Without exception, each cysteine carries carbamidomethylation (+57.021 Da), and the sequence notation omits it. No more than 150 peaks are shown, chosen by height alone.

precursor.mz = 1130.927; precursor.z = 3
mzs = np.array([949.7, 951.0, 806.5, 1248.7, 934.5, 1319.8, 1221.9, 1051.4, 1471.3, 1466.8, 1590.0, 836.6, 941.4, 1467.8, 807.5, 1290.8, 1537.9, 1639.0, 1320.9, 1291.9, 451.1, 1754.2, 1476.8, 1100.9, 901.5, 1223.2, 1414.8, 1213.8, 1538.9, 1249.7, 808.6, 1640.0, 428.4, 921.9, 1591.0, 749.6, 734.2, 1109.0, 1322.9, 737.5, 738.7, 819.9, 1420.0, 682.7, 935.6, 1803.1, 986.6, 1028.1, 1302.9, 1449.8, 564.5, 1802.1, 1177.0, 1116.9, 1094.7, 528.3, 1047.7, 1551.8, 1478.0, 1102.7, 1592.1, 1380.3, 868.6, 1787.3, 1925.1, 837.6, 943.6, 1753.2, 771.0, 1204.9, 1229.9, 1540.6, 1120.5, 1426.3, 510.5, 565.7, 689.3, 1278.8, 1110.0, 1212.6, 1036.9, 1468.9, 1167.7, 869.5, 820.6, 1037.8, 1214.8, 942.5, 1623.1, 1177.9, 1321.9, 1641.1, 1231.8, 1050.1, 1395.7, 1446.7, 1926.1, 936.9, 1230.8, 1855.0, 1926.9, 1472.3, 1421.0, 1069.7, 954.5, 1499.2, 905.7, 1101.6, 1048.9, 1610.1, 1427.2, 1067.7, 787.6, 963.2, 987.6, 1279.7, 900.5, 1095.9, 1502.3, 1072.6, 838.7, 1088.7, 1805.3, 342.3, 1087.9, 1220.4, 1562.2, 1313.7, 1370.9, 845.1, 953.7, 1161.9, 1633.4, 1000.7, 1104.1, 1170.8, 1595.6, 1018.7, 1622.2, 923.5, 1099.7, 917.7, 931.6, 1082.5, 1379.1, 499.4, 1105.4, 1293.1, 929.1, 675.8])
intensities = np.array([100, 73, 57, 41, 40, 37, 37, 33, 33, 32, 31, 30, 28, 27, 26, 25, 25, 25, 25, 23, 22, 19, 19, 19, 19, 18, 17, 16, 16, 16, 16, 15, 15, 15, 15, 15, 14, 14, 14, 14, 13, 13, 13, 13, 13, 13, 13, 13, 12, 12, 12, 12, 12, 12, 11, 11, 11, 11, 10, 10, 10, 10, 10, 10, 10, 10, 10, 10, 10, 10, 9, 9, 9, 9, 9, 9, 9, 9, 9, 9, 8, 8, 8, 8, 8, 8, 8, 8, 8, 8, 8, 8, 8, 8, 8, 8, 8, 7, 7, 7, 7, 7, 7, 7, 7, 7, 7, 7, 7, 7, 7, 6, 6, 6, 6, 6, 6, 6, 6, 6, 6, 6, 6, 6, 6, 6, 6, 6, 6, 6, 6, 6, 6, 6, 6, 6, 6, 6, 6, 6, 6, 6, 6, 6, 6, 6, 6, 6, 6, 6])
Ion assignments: y7 749.6 | y8 806.5 | y9 934.5 | y10 1047.7 | y12 1248.7 | y13 1319.8 | y14 1466.8 | y15 1537.9 | y16 1639.0 | y16²⁺ 819.9 | y17²⁺ 901.5 | y19²⁺ 986.6 | y20²⁺ 1051.4 | y23²⁺ 1221.9 | y27³⁺ 951.0 | b4 428.4 | b7 737.5 | b8 836.6 | b9 949.7 | b12 1290.8 | b13 1420.0 | b14 1476.8 | b15 1590.0 | b18 1925.1 | b18²⁺ 963.2 | b19²⁺ 1036.9 | b27³⁺ 943.6 | b28²⁺ 1471.3 | b31²⁺ 1623.1 | y14-NH3 1449.8 | b9-H2O 931.6 | a10 1018.7 | y8 isotope 807.5 | b8 isotope 837.6 | y9 isotope 935.6 | y10 isotope 1048.9 | y12 isotope 1249.7 | b12 isotope 1291.9 | y13 isotope 1320.9 | b13 isotope 1421.0 | y14 isotope 1467.8 | b14 isotope 1478.0 | y15 isotope 1538.9 | b15 isotope 1591.0 | y16 isotope 1640.0 | b18 isotope 1926.1
Top hit: ASLRIPVVLPEDEGIYTAFASNIKGNAICSGK
ID confidence: secure
Molecular formula: C150H244N40O47S
Bond coverage: 21 of 31
From protein: Titin (Ttn, A2ASS6)
Residues: 1349-1380
Order not fixed by the main ion series: A1-R4, P6-V7, P10-D12, S21-N22, N26-A27, C29-G31

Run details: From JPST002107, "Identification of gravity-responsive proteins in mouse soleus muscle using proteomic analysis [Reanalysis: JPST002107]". The sample comes from Mus musculus. Proteins were proteolysed with trypsin. Run on LTQ Orbitrap Elite, fragmented with CID. Fragment m/z values are accurate only to about 0.5.